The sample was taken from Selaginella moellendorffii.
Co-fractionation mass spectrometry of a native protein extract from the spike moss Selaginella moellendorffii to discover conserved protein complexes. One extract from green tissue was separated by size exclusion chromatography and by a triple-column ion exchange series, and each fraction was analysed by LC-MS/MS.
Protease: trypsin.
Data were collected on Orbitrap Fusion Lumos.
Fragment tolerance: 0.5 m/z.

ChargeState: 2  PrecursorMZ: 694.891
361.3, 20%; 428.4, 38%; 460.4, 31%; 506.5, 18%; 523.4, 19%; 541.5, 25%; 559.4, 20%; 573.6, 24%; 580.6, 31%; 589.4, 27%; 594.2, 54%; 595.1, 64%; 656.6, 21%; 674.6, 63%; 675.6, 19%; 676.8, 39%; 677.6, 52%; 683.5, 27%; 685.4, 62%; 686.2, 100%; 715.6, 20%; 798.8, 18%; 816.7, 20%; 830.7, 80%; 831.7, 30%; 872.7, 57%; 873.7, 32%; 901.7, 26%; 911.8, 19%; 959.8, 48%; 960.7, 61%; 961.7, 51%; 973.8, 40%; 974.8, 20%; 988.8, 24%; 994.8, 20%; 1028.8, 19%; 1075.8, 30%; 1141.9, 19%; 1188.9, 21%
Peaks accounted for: y3 (361.3); y4 (460.4); b6-H2O (541.5); b6 (559.4); y5 (573.6); y12²⁺ (595.1); y6-H2O (656.6); y6 (674.6); y6 13C (675.6); precursor-H2O²⁺ (686.2); b8 (715.6); b9 (816.7); y8 (830.7); y8 13C (831.7); y9 (901.7); b10-H2O (911.8); y10 (988.8); b11 (1028.8); y11 (1075.8); y12 (1188.9)
Peptide matches:
#1 SILSSAGVTLVEGR - confident, 99%
Modified residues: none; Monoisotopic mass: 1387.7671 Da; Matched intensity: 48%; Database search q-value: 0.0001; Protein match: Glutathione reductase (SELMODRAFT_438142, D8QUD3); Position in protein: 117-130; Stretches of unproven order: S1-I2, G7-V8, E12-R14